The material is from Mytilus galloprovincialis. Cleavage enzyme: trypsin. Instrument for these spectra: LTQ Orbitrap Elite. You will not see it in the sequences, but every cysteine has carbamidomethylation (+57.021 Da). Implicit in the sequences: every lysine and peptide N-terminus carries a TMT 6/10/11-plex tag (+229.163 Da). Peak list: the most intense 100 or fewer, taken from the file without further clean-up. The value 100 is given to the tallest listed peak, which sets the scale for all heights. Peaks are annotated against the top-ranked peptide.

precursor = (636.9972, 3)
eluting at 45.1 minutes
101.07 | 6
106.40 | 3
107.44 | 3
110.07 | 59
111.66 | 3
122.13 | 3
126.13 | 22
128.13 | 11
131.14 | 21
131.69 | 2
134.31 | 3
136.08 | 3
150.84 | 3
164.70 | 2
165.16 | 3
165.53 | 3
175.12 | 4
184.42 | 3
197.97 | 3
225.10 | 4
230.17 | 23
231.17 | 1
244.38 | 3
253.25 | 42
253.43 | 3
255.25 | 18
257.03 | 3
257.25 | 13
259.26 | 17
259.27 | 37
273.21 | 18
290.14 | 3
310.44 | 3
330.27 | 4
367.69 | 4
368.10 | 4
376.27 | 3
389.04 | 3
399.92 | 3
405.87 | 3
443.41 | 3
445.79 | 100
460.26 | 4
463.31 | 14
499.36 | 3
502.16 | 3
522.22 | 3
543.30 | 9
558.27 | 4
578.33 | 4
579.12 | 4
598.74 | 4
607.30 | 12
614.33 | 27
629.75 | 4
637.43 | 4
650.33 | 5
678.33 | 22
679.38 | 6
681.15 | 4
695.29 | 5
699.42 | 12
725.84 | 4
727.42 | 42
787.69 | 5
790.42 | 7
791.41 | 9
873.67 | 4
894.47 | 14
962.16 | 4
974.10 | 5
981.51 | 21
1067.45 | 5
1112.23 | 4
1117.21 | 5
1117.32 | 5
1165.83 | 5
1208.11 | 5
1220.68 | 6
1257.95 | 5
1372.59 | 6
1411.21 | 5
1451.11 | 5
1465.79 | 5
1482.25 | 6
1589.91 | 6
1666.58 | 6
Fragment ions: 376.27: y1 +K, 463.31: y2 +S, 578.33: y3 +D, 679.38: y4 +T, 894.47: y6 +SQ, 981.51: y7 +S, 460.26: b2 +ET, 607.30: b3 +M(ox), 678.33: b4 +A, 791.41: b5 +L, 790.42: y5-NH3, 543.30: b3-CH4SO, 614.33: b4-CH4SO, 727.42: b5-CH4SO, 650.33: a4, 101.07: Q immonium, 110.07: H immonium, 230.17: tag ion, 126.13: reporter, 128.13: reporter, 131.14: reporter, 231.17: tag ion isotope
Hits:
1) ETM(ox)ALHSSQTDSK (99%)
Modifications: oxidation on M3; Elemental formula: C73[13C]8H135N19[15N]2O29S; Calculated monoisotopic mass: 1907.9664 Da; Intensity explained: 41%; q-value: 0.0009; Residues the ladder does not order: E1-T2, S8-Q9